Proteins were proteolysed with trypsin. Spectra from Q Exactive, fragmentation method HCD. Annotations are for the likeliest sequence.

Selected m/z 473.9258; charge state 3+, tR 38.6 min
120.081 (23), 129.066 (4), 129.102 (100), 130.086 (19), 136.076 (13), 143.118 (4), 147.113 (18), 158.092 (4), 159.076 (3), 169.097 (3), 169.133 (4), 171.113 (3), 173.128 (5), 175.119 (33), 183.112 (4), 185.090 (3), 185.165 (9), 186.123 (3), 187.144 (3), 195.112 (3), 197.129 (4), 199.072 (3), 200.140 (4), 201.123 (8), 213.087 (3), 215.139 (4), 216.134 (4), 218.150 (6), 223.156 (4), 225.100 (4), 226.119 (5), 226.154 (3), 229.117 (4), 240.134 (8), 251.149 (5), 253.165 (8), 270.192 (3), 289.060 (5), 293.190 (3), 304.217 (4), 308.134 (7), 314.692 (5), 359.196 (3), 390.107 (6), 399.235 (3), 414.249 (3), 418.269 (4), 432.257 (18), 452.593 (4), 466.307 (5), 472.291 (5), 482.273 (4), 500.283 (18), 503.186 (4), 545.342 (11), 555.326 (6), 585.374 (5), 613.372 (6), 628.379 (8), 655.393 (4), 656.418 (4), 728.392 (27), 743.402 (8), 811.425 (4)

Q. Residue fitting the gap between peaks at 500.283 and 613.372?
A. A gap of 113.089 fits leucine or isoleucine (L/I), residue mass 113.084.

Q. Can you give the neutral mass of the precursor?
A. Result 1418.756 Da; calc: (m/z − 1.00728) × 3.

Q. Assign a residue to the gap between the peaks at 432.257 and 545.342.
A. The peaks are 113.085 apart, matching leucine or isoleucine (L/I) with residue mass 113.084.

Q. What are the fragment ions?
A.
y1+ +R	175.119
y3+ +EK	432.257
y4+ +L	545.342
b2+ +LR	270.192
b3+ +E	399.235
b4+ +T	500.283
b5+ +L	613.372
b6+ +D	728.392
y1-NH3+	158.092
y3-H2O+	414.249
y5-CH4SO+	628.379
y6-CH4SO+	743.402
b2-NH3+	253.165
b4-H2O+	482.273
a4+	472.291
a5+	585.374
p-CH4SO+++	452.593

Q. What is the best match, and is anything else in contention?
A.
#1 LRETLDM(+15.99)LEKR, firm, 99%